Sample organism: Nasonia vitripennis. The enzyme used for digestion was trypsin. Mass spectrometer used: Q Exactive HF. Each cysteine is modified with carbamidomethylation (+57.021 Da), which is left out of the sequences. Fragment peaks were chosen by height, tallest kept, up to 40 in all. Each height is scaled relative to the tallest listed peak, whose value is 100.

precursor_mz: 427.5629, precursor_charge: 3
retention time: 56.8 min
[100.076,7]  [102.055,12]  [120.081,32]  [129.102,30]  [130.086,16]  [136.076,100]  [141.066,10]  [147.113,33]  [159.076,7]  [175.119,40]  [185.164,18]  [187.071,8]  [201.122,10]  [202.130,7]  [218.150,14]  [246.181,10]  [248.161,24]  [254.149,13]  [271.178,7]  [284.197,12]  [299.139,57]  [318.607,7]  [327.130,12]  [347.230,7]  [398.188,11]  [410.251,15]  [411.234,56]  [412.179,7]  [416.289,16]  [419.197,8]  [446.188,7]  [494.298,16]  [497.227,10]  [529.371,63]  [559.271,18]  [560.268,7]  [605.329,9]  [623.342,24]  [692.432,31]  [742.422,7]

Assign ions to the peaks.
102.06 imm. E, 120.08 imm. F, 129.10 y1-H2O, 130.09 y1-NH3, 147.11 y1, 248.16 y2, 347.23 y3, 446.19 b4, 494.30 y4, 559.27 b5, 605.33 y5-H2O, 623.34 y5

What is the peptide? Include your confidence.
DKDSLVEFVTK (prob. 0.99)